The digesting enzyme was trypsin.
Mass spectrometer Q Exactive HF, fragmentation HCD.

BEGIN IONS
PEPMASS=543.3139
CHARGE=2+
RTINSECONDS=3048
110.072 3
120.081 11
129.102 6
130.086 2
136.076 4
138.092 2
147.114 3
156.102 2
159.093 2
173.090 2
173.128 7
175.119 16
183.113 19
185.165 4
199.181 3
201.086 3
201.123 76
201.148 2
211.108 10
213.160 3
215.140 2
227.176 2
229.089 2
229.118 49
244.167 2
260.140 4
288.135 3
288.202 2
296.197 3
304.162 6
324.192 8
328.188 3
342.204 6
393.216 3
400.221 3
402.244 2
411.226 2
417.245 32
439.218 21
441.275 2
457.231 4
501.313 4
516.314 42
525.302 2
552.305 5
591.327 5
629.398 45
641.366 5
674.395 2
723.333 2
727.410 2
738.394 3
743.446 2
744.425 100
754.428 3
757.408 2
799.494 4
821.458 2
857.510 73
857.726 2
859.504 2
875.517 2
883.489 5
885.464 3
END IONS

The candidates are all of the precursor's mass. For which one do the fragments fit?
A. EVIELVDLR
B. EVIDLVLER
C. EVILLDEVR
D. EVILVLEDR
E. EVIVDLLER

Choice B (EVIDLVLER). b and y ions matched: 6 for A, 10 for B, 5 for C, 5 for D and 8 for E.

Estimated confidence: high, 99%
Assignments: 175.12 y1 | 185.17 int VI-CO | 201.12 a2 | 211.11 b2-H2O | 213.16 int VI | 229.12 b2 | 304.16 y2 | 324.19 b3-H2O | 328.19 int VID | 342.20 b3 | 400.22 y3-NH3 | 417.25 y3 | 439.22 b4-H2O | 457.23 b4 | 516.31 y4 | 552.31 b5-H2O | 629.40 y5 | 744.43 y6 | 857.51 y7